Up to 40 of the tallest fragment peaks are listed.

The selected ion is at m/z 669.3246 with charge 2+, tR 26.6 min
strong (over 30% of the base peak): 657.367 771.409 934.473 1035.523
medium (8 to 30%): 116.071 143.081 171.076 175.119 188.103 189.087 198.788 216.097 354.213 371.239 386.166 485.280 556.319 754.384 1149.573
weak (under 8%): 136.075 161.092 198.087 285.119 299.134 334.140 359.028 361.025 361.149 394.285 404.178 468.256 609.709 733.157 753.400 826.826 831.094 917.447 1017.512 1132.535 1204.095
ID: STNTYNTANPVR (confidence 99%)
Elemental formula: C55H88N18O21; Mass error: -1.9 ppm; Bonds covered: 9 of 11; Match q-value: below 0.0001; Source protein: Eukaryotic translation initiation factor 3 subunit I (A0A3Q0KBV4); Organism: Schistosoma mansoni; Observed mass: 1336.635 Da; Order not shown by the fragments: S1-T2, P10-V11
Labelled peaks: y1 175.119, y3 371.239, y4 485.280, y5 556.319, y6 657.367, y7 771.409, y8 934.473, y9 1035.523, y10 1149.573, b2 189.087, b4 404.178, y3-NH3 354.213, y4-NH3 468.256, y7-H2O 753.400, y7-NH3 754.384, y8-NH3 917.447, y9-H2O 1017.512, y10-NH3 1132.535, b2-H2O 171.076, b3-H2O 285.119, b4-H2O 386.166, a2 161.092, TN-CO internal 188.103, TN-H2O internal 198.087, TN internal 216.097, immonium Y 136.075

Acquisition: Species: Schistosoma mansoni. Sample details: material: esophageal fragment of adult worm; time: adult, 45 days after mouse infection. Proteins were proteolysed with trypsin. The mass spectrometer used for acquisition was Q Exactive HF.